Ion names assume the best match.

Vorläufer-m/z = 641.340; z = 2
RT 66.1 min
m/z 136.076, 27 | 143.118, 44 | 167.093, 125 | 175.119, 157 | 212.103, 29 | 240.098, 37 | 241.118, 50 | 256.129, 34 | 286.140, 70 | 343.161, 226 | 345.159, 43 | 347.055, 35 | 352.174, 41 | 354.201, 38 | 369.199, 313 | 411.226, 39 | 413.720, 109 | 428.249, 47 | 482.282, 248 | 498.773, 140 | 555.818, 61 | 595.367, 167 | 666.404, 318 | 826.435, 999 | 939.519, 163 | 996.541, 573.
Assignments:
175.119,y1 +R
369.199,y2 +H(+57.02)
482.282,y3 +I
595.367,y4 +L
666.404,y5 +A
826.435,y6 +C(+57.02)
413.720,y6(2+)
939.519,y7 +L
996.541,y8 +G
498.773,y8(2+)
286.140,b3 +DGL
343.161,b4 +G
352.174,y2-17
345.159,int(LC(+57.02)A)
Peptide candidates:
1. DGLGLC(+57.02)ALIH(+57.02)R (confidence 90%)
Modifications: carbamidomethylation on C6 and carbamidomethylation on H10
Backbone bonds with an ion: 8 of 10
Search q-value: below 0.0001
From protein: Alpha-actinin-2 (Actn2, Q9JI91)
Neutral mass: 1280.665 Da
Order taken from the database: D1-L3

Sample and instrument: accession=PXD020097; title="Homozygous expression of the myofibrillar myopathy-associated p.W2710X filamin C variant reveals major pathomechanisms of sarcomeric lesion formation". The sample was obtained from Mus musculus. Sample conditions: material: soleus muscle fiber sarcoplasm, laser-microdissected; extract: tryptic digest. Peptides were generated by digestion with trypsin. What were the spectra measured on? Q Exactive.